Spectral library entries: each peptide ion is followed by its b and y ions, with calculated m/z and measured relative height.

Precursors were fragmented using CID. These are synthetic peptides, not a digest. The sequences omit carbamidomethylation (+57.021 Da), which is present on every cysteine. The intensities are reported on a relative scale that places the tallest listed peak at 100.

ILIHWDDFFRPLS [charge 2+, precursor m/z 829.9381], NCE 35
[
316.19[6%] [y3]
340.26[1%] [b3]
472.29[10%] [y4]
477.32[13%] [b4]
594.30[2%] [b9++]
619.36[9%] [y5]
660.31[100%] [y10++]
663.40[14%] [b5]
672.35[20%] [b10++]
716.85[29%] [y11++]
720.87[6%] [b11++]
766.42[34%] [y6]
773.40[34%] [y12++]
777.42[43%] [b12++]
778.42[14%] [b6]
881.45[18%] [y7]
893.45[18%] [b7]
996.48[45%] [y8]
1040.52[6%] [b8]
1182.56[75%] [y9]
1187.59[10%] [b9]
1319.62[20%] [y10]
1343.69[16%] [b10]
1432.70[4%] [y11]
]

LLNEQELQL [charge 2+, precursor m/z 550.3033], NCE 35
[
227.18[5%] [b2]
260.16[39%] [y2]
341.22[12%] [b3]
373.24[51%] [y3]
470.26[68%] [b4]
502.29[51%] [y4]
598.32[73%] [b5]
630.35[17%] [y5]
727.36[100%] [b6]
759.39[12%] [y6]
840.45[93%] [b7]
873.43[10%] [y7]
968.50[100%] [b8]
]

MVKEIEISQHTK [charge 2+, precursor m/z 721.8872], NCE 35
[
231.12[1%] [b2]
248.16[4%] [y2]
357.20[1%] [y6++]
359.21[5%] [b3]
385.22[9%] [y3]
478.26[2%] [y8++]
488.25[33%] [b4]
513.28[6%] [y4]
542.79[2%] [y9++]
598.31[24%] [b10++]
600.31[47%] [y5]
601.34[31%] [b5]
606.83[92%] [y10++]
648.83[19%] [b11++]
656.37[12%] [y11++]
713.39[100%] [y6]
730.38[5%] [b6]
842.44[46%] [y7]
843.46[39%] [b7]
930.50[8%] [b8]
955.52[52%] [y8]
1058.56[7%] [b9]
1084.56[45%] [y9]
1195.61[12%] [b10]
1212.66[11%] [y10]
1296.66[3%] [b11]
]

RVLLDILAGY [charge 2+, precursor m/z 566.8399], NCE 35
[
182.08[25%] [y1]
239.10[50%] [y2]
310.14[33%] [y3]
355.73[1%] [b6++]
369.26[4%] [b3]
412.27[24%] [b7++]
423.22[21%] [y4]
447.79[53%] [b8++]
476.30[75%] [b9++]
482.34[8%] [b4]
536.31[9%] [y5]
597.37[6%] [b5]
651.33[6%] [y6]
710.46[31%] [b6]
764.42[3%] [y7]
823.54[69%] [b7]
877.50[1%] [y8]
894.58[100%] [b8]
951.60[44%] [b9]
]